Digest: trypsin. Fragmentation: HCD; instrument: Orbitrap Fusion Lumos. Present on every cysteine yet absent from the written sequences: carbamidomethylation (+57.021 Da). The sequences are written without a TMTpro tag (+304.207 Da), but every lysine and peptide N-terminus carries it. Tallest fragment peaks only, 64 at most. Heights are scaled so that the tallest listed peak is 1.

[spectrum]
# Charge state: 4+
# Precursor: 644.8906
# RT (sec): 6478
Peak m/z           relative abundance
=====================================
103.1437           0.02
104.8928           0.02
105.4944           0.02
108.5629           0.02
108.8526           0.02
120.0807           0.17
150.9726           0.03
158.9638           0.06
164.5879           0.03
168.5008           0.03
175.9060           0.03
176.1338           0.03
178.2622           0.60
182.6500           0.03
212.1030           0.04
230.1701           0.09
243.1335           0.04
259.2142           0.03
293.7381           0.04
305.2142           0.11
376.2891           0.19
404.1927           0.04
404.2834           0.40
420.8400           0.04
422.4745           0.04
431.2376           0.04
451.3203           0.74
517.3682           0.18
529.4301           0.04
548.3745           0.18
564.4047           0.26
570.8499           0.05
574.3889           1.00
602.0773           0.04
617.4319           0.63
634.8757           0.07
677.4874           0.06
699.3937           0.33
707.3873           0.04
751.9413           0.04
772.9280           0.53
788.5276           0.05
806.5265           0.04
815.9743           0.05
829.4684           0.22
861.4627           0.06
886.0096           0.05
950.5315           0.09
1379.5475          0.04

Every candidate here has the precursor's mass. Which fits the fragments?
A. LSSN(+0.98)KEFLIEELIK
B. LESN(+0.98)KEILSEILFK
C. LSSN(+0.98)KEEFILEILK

C, peptide LSSN(+0.98)KEEFILEILK. Ion matches (b and y): 8 for A, 1 for B and 11 for C.

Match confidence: very likely
Peak labels: {"Imm-F": 120.0807, "tag ion": 305.2142, "y1": 451.3203, "y2": 564.4047, "b6++": 634.8757, "y3": 677.4874, "b7++": 699.3937, "b4": 707.3873, "b8++": 772.9280, "y4-H2O": 788.5276, "y4": 806.5265, "b9++": 829.4684, "b10++": 886.0096, "b11++": 950.5315}